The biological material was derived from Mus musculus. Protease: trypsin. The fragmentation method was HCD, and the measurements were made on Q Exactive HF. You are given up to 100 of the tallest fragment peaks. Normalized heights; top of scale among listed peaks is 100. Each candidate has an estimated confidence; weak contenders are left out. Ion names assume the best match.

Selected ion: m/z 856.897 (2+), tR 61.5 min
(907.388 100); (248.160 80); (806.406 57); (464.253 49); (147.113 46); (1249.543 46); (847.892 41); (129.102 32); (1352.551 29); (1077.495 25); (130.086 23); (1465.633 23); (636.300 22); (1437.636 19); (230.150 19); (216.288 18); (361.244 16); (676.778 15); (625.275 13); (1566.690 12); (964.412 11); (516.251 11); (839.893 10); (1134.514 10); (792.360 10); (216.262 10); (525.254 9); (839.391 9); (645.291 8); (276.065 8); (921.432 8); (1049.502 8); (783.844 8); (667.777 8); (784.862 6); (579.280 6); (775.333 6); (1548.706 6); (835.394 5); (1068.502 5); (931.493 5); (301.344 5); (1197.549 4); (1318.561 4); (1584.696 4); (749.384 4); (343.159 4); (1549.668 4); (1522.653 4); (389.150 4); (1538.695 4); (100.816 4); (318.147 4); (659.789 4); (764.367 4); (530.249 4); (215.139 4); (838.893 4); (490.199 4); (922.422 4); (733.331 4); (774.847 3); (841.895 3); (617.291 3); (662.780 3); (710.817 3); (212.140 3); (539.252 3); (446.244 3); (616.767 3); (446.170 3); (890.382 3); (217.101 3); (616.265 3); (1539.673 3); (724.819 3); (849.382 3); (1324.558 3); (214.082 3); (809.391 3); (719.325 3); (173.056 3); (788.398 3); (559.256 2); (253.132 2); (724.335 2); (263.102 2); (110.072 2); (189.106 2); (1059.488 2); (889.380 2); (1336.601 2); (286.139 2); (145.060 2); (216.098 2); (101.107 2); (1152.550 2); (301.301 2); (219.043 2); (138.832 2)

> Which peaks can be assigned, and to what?
147.113 [y1], 248.160 [y2], 361.244 [y3], 464.253 [y4], 579.280 [y5], 636.300 [y6], 749.384 [y7], 806.406 [y8], 921.432 [y9], 1068.502 [y10], 1197.549 [y11], 145.060 [b2], 516.251 [b5], 645.291 [b6], 792.360 [b7], 907.388 [b8], 964.412 [b9], 1077.495 [b10], 539.252 [b10^2], 1134.514 [b11], 1249.543 [b12], 625.275 [b12^2], 1352.551 [b13], 676.778 [b13^2], 1465.633 [b14], 1566.690 [b15], 783.844 [b15^2], 129.102 [y1-H2O], 130.086 [y1-NH3], 230.150 [y2-H2O], 446.244 [y4-H2O], 788.398 [y8-H2O], 214.082 [b3-H2O], 775.333 [b7-NH3], 889.380 [b8-H2O], 1059.488 [b10-H2O], 530.249 [b10-H2O^2], 616.265 [b12-H2O^2], 616.767 [b12-NH3^2], 667.777 [b13-H2O^2], 1549.668 [b15-NH3], 764.367 [a7], 1049.502 [a10], 1324.558 [a13], 1437.636 [a14], 1538.695 [a15], 847.892 [precursor-H2O^2], 173.056 [int N(+0.98)G], 189.106 [int CL-CO], 215.139 [int LT], 216.098 [int SQ], 217.101 [int CL], 219.043 [int DC], 263.102 [int FN(+0.98)], 276.065 [int GDC], 286.139 [int N(+0.98)GL], 318.147 [int CLT], 343.159 [int N(+0.98)GLG], 389.150 [int LGDC], 101.107 [imm K]

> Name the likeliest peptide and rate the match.
GSSQREFN(+0.98)GLGDCLTK
Probability correct: 99%

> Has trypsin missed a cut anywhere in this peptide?
After R5; 1 in total.

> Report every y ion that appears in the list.
y1, y2, y3, y4, y5, y6, y7, y8, y9, y10 and y11.